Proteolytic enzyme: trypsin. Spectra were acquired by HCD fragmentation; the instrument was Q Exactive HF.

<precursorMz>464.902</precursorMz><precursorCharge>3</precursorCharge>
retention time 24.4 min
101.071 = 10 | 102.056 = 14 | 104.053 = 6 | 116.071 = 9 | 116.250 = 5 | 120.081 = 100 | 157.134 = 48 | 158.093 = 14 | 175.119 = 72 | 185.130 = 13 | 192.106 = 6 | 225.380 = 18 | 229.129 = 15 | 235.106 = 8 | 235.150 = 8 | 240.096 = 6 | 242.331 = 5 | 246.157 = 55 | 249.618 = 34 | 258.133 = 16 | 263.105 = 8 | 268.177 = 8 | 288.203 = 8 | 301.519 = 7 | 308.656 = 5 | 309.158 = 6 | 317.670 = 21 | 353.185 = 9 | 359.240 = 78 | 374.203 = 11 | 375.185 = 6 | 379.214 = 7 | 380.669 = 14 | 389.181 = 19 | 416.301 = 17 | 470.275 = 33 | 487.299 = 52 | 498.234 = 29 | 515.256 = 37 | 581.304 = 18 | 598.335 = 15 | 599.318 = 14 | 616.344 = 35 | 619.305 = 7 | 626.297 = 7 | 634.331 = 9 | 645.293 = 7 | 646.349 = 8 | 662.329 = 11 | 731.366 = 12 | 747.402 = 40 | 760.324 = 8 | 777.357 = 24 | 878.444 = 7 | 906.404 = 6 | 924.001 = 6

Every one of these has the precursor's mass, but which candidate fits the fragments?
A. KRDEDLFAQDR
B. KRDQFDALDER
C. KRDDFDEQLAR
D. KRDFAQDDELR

KRDDFDEQLAR, listed as C. Matched b and y ions by option: 1 for A, 1 for B, 13 for C and 2 for D.

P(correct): 99%
Annotation:
y(1) +R 175.119
y(2) +A 246.157
y(3) +L 359.240
y(4) +Q 487.299
y(5) +E 616.344
y(6) +D 731.366
y(7) +F 878.444
b(4) 515.256
b(4)^2 258.133
b(5) +F 662.329
b(6) +D 777.357
b(6)^2 389.181
b(7) +E 906.404
y(1)-NH3 158.093
y(2)-NH3 229.129
y(4)-NH3 470.275
y(5)-H2O 598.335
y(5)-NH3 599.318
b(2)-NH3 268.177
b(3)-NH3^2 192.106
b(4)-NH3 498.234
b(4)-NH3^2 249.618
b(5)-NH3 645.293
b(6)-NH3 760.324
b(6)-NH3^2 380.669
a(5) 634.331
internal-LA-CO 157.134
internal-LA 185.130
internal-DF-CO 235.106
internal-DF 263.105
immonium Q 101.071
immonium E 102.056
immonium F 120.081